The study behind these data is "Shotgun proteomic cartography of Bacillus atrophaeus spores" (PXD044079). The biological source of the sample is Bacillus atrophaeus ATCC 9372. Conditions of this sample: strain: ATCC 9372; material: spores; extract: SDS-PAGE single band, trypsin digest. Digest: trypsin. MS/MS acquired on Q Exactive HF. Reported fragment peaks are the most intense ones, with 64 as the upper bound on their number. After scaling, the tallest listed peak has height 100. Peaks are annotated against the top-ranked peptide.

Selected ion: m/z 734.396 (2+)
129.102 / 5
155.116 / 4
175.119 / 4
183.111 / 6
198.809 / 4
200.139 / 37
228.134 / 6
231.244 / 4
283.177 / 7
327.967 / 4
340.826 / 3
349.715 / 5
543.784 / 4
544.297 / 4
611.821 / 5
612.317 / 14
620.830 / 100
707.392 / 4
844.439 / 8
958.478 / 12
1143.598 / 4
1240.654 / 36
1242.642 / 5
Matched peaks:
m/z 175.119: y1
m/z 200.139: a2
m/z 228.134: b2
m/z 283.177: PGK internal
m/z 612.317: y10-NH3++
m/z 620.830: y10++
m/z 707.392: y5
m/z 844.439: y6
m/z 958.478: y7
m/z 1143.598: y9
m/z 1240.654: y10
First choice: NIPGKNHLQQYR (99%)
Elemental formula: C64H102N22O18; Monoisotopic mass: 1466.7742 Da; Share of listed intensity explained: 82%; Measured neutral mass: 1466.777 Da; Stretches of unproven order: N1-I2, G4-K5, L8-Y11